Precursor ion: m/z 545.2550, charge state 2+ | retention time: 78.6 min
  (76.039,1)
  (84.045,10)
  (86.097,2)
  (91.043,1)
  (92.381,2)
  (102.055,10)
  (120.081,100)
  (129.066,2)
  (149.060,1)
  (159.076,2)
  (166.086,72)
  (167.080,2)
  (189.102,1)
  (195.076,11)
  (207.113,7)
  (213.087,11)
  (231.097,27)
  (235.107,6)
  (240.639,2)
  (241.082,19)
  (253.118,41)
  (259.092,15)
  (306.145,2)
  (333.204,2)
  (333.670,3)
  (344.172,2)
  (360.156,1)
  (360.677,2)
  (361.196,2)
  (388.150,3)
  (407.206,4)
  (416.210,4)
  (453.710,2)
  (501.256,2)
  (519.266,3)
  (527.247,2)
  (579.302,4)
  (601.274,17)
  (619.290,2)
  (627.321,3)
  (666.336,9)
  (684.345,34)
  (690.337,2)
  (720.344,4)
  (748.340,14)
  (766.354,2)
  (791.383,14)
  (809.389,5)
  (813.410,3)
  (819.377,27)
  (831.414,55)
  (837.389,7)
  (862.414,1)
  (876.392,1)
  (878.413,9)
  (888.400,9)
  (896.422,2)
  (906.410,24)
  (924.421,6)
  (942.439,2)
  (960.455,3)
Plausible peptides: {"EEFGRFASF": 0.99}
Error: +2.5 ppm; Matched intensity: 84%; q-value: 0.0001; Source protein: HLA class II histocompatibility antigen, DR alpha chain (HLA-DRA, P01903); Protein positions: 71-79; Species: Homo sapiens; Precursor neutral mass: 1088.495 Da; Order taken from the database: none
Peak labels:
120.081 → F immonium
166.086 → y1
831.414 → y7
253.118 → y2
684.345 → y6
819.377 → b7-H2O
231.097 → a2
906.410 → b8-H2O
241.082 → b2-H2O
601.274 → b5-H2O
259.092 → b2
748.340 → b6-H2O
84.045 → E-H2O immonium
102.055 → a1
666.336 → y6-H2O
837.389 → b7
924.421 → b8
235.107 → y2-H2O
809.389 → a7
416.210 → y7^2+
407.206 → y7-H2O^2+
388.150 → b3-H2O
627.321 → y5
813.410 → y7-H2O
333.670 → y6-H2O^2+
960.455 → y8
306.145 → y3-H2O
361.196 → internal FGR
896.422 → a8
159.076 → internal AS
619.290 → b5
453.710 → b8-H2O^2+
766.354 → b6
942.439 → y8-H2O

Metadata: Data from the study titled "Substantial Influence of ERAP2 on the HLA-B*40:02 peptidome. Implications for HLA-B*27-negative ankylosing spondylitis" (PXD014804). The sample was prepared from Homo sapiens. Conditions of this sample: strain: HMy2.C1R transfected with HLA-B*40:02; material: B lymphoblastoid cells; extract: HLA class I-bound peptides (W6/32 immunoaffinity, acid elution). The peptides were not produced by a protease digestion step. Fragmentation by HCD; spectra measured on Q Exactive.